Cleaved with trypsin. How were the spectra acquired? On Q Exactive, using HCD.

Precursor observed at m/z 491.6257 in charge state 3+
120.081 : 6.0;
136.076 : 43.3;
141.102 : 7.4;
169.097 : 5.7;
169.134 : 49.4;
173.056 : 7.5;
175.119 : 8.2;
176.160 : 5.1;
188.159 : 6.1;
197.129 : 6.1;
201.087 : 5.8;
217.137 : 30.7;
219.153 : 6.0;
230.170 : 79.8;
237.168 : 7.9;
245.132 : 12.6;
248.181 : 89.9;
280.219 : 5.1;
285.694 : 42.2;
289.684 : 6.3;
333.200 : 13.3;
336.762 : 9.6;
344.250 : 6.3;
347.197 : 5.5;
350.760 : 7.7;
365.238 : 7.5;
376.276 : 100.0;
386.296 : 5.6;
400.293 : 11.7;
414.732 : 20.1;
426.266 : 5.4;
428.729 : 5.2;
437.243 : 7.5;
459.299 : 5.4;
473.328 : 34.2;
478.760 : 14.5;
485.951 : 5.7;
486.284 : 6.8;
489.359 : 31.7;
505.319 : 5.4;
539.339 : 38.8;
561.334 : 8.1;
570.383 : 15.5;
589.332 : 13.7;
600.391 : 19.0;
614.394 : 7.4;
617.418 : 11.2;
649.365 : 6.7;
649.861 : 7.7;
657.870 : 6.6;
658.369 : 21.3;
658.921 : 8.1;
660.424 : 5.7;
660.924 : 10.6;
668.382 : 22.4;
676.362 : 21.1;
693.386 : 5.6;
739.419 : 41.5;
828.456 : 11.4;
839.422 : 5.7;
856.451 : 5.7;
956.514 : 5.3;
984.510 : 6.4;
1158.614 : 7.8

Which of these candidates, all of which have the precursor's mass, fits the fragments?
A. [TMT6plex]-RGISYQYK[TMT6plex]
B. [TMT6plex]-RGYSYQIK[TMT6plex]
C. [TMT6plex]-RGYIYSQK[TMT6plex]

Candidate B. Matched b and y ions by option: 2 for A, 8 for B and 1 for C.

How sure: 95%
Marked peaks: y1 at 376.28, y2 at 489.36, y3 at 617.42, b4 at 693.39, b4^2 at 347.20, b5 at 856.45, b5^2 at 428.73, b6 at 984.51, y3-NH3 at 600.39, b2-NH3 at 426.27, b3-NH3 at 589.33, b4-NH3 at 676.36, b5-NH3 at 839.42, a5 at 828.46, a6 at 956.51, precursor-NH3^3 at 485.95, Y immonium at 136.08, tag ion at 230.17, precursor-NH3^3+i at 486.28